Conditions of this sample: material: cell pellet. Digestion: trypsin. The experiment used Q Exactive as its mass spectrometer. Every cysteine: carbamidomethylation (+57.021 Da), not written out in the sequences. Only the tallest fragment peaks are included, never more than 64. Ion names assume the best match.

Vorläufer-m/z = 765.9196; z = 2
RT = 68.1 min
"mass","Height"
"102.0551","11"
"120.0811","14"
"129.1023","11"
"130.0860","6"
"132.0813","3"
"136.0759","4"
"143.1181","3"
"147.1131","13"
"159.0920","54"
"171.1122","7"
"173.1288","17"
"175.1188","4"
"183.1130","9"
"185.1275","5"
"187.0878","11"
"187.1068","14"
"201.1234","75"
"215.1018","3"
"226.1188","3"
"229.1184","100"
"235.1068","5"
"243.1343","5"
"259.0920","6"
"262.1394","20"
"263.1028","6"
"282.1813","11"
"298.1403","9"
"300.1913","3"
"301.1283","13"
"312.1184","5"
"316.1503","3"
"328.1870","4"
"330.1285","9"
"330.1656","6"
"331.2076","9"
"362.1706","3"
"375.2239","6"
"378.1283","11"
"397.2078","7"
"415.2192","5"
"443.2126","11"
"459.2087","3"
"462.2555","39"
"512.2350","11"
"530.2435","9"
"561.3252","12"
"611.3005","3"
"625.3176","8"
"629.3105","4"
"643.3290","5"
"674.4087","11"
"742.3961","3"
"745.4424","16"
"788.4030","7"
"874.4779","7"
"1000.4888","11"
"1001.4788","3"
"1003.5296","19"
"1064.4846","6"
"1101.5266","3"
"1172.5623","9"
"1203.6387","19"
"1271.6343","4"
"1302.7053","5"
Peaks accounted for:
ion	m/z
y1+	147.1131
y2+	262.1394
y3+	375.2239
y4+	462.2555
y5+	561.3252
y6+	674.4087
y7+	745.4424
y9+	1003.5296
y11+	1203.6387
y12+	1302.7053
b2+	229.1184
b3+	328.1870
b4+	415.2192
y1-H2O+	129.1023
y1-NH3+	130.0860
b4-H2O+	397.2078
a2+	201.1234
a3+	300.1913
internal-AL	185.1275
internal-VS	187.1068
internal-LE	243.1343
internal-EE	259.0920
internal-EVS-H2O	298.1403
internal-EEA-H2O	312.1184
internal-EVS	316.1503
internal-EEA	330.1285
internal-SLE	330.1656
internal-LEEA	443.2126
internal-SLEE	459.2087
imm E	102.0551
Suggested sequence: VEVSLEEALVSIDK [99%]
Modifications: none
Molecular formula: C67H115N15O25
Theoretical neutral mass: 1529.8189 Da
Bond coverage: 11 of 13
Source protein: Pyridine nucleotide-disulfide oxidoreductase (FUT82_09305, A0A0B7GWH3)
Observed mass: 1529.825 Da